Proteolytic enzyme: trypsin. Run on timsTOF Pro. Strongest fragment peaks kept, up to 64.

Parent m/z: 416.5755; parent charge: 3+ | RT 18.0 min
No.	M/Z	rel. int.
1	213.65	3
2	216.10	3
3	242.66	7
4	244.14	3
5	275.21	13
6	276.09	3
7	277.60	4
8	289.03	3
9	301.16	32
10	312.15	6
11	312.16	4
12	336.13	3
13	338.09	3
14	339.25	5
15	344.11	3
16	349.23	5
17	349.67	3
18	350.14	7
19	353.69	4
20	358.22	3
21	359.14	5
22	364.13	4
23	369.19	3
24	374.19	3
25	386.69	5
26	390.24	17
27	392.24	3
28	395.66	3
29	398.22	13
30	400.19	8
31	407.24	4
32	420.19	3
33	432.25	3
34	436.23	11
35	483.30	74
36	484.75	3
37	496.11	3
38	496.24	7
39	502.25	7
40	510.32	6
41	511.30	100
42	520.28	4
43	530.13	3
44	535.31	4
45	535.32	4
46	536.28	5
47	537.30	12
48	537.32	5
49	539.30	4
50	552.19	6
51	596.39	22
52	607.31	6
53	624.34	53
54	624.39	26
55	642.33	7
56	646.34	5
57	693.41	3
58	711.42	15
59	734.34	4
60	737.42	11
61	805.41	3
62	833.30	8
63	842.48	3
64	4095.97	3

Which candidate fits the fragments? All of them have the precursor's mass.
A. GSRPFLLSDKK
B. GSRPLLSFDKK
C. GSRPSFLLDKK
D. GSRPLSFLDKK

GSRPLLSFDKK, option B. Matched b and y ions by option: 4 for A, 10 for B, 4 for C and 6 for D.

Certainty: 99%
Assignments:
- y2, 275.21
- b3, 301.16
- int. SFD, 350.14
- y3, 390.24
- b4, 398.22
- a5, 483.30
- b5, 511.30
- y4-NH3, 520.28
- y4, 537.30
- a6, 596.39
- y5-NH3, 607.31
- y5, 624.34
- b6, 624.39
- b7-H2O, 693.41
- b7, 711.42
- y6, 737.42